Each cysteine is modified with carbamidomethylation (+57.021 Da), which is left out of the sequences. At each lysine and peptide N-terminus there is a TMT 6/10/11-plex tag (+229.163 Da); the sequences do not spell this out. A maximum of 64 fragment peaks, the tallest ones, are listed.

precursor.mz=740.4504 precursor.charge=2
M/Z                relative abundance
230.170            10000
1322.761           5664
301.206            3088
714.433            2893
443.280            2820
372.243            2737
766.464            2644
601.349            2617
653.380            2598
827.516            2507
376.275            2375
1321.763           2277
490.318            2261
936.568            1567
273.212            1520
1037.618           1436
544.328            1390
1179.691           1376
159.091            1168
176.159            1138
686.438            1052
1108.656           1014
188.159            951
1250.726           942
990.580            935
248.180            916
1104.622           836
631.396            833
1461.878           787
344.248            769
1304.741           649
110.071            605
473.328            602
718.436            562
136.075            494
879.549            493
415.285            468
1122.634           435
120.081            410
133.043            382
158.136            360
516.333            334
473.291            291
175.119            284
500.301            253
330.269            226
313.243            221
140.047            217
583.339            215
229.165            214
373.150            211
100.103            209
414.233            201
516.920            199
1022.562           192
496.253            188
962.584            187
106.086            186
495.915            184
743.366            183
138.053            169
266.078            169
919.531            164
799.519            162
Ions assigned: 376.275 y1 +K, 490.318 y2 +N, 653.380 y3 +Y, 766.464 y4 +L, 879.549 y5 +I, 936.568 y6 +G, 1037.618 y7 +T, 1108.656 y8 +A, 1179.691 y9 +A, 301.206 b1 +A, 372.243 b2 +A, 443.280 b3 +A, 544.328 b4 +T, 601.349 b5 +G, 714.433 b6 +I, 827.516 b7 +L, 990.580 b8 +Y, 1104.622 b9 +N, 473.291 y2-NH3, 583.339 b5-H2O, 273.212 a1, 344.248 a2, 415.285 a3, 516.333 a4, 686.438 a6, 799.519 a7, 962.584 a8, 136.075 immonium Y, 230.170 cleaved tag
Sequences that fit:
* AAATGILYNK: firm, 99%
PTMs: only the fixed ones | Formula: C62[13C]8H116N14[15N]2O18 | Calculated mass: 1478.8863 Da | Mass error: -0.0 ppm | Cleavages seen: 9 of 9 | From protein: Multidrug resistance-associated protein 4-like (NEMVEDRAFT_v1g115547, A7SEN5) | Location: 173-182 | Species: Nematostella vectensis | Residues whose order the peaks leave open: none

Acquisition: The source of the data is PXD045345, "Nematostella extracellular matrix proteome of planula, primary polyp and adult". Origin (species): Nematostella vectensis. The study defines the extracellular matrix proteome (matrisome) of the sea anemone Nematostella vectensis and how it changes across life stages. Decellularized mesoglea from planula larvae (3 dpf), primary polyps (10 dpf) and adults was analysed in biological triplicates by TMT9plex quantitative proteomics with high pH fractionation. The sample: material: decellularized mesoglea (extracellular matrix). The proteins underwent trypsin digestion. Which instrument? Q Exactive.